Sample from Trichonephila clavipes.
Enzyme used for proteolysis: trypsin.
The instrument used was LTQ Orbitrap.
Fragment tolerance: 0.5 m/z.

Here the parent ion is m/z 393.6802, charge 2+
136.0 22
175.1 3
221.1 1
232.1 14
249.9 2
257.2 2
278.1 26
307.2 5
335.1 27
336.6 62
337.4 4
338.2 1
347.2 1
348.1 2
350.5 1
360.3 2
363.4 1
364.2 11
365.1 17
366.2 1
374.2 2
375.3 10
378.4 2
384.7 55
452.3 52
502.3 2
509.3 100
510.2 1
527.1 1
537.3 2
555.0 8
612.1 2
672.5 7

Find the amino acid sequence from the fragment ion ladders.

The neutral mass calculated from the precursor m/z 393.6802 and charge 2+ is 785.346 Da.

Beginning at water plus a proton (19.018), read the y ions from the C-terminus:
y1 175.1: +156.1 = R
y2 232.1: +57.0 = G
y4 452.3: +220.2 = possibly G + Y
y5 509.3: +57.0 = G
y6 672.5: +163.2 = Y
End of the y ladder to MH+: 113.9 = possibly N, or G + G

b ions in order from the N-terminus, measured from a proton (1.007):
b? 278.1: +277.1 = possibly N + Y
b? 335.1: +57.0 = G
b? 555.0: +219.9 = possibly G + Y
b? 612.1: +57.1 = G
From the final b ion to the whole peptide (MH+ minus water): 156.2 = R

Partial sequence: <gap 113.9>YG<gap 219.9>GR.

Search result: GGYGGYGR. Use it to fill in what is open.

The gap of 113.9 is GG, calculated 114.043.
The gap of 219.9 is GY, calculated 220.085.
Total: 785.346 Da calculated, 785.346 Da from the precursor.

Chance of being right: 99%
Peak annotations: 136.0 imm. Y | 175.1 y1 | 232.1 y2 | 249.9 a3 | 278.1 b3 | 307.2 a4 | 335.1 b4 | 336.6 y6^2 | 364.2 a5 | 365.1 y7^2 | 384.7 precursor-18^2 | 452.3 y4 | 509.3 y5 | 510.2 y5 iso1 | 537.3 b6-18 | 555.0 b6 | 612.1 b7 | 672.5 y6